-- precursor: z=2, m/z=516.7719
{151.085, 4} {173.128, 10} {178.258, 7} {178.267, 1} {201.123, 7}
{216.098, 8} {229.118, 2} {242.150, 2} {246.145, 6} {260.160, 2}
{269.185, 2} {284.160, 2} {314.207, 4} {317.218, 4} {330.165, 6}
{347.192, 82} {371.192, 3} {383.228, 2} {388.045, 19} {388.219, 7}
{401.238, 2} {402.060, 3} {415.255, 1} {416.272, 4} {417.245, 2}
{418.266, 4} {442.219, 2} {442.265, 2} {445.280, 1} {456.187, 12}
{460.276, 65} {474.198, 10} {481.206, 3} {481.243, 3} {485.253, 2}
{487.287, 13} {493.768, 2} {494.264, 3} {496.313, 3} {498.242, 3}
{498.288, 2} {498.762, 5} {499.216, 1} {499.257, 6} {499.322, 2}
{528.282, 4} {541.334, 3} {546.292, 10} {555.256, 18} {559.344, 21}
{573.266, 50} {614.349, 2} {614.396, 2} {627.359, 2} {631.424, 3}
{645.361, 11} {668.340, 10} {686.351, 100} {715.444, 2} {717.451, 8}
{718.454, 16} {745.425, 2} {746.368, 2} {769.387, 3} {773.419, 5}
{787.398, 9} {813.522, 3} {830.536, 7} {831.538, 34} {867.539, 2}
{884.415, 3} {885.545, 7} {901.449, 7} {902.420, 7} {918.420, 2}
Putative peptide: ESAWVLTNI [99%]
Calculated monoisotopic mass: 1031.5288 Da
Mass error: +0.5 ppm
Share of listed intensity explained: 61%
Bonds covered: 6 of 8
Protein match: Importin subunit alpha-5 (KPNA1, P52294)
Observed mass: 1031.529 Da
Residues whose order the peaks leave open: E1-A3
Explained peaks: 246.145: y2; 347.192: y3; 460.276: y4; 559.344: y5; 745.425: y6; 474.198: b4; 573.266: b5; 686.351: b6; 787.398: b7; 901.449: b8; 229.118: y2-NH3; 330.165: y3-NH3; 442.265: y4-H2O; 541.334: y5-H2O; 456.187: b4-H2O; 555.256: b5-H2O; 668.340: b6-H2O; 769.387: b7-H2O; 884.415: b8-NH3; 216.098: internal TN; 314.207: internal VLT

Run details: The sample comes from Homo sapiens. The sample: material: brain tumor tissue; clinical group: medulloblastoma; extract: HLA class I immunoprecipitation (W6/32). No protease was used to prepare these peptides. Acquired on Orbitrap Fusion Lumos with CID.